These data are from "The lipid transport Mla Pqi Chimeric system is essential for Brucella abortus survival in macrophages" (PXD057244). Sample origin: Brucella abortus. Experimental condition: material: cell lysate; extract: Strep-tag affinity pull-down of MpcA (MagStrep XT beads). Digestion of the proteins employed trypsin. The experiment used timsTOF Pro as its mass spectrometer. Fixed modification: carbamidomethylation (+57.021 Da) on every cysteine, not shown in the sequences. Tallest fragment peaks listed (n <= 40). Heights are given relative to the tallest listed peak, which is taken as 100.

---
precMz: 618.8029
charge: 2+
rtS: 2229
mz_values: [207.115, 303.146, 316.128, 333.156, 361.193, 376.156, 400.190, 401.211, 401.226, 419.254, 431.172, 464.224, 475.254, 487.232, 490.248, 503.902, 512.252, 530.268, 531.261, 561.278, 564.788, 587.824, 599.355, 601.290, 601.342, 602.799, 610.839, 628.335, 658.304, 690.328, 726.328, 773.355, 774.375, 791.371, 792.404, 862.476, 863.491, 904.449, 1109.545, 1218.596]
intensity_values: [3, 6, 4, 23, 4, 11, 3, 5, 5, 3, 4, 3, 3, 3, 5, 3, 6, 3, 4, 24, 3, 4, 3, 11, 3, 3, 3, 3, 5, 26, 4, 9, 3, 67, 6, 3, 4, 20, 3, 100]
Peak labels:
361.193	y2 +WR
490.248	y3 +E
561.278	y4 +A
690.328	y5 +E
791.371	y6 +T
904.449	y7 +L
333.156	b3 +QGF
773.355	y6-H2O
316.128	b3-NH3
530.268	b5-NH3
Matches:
1) QGFLTEAEWR, 99%
Formula: C56H81N15O17; Precursor error: -1.8 ppm; Share of listed intensity explained: 45%; Cleavages seen: 6 of 9; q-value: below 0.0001; Protein: LPS-assembly protein LptD (lptD, Q57E55); Position in protein: 266-275; Organism: Brucella abortus; Observed mass: 1235.591 Da; Residues the ladder does not order: Q1-F3, W9-R10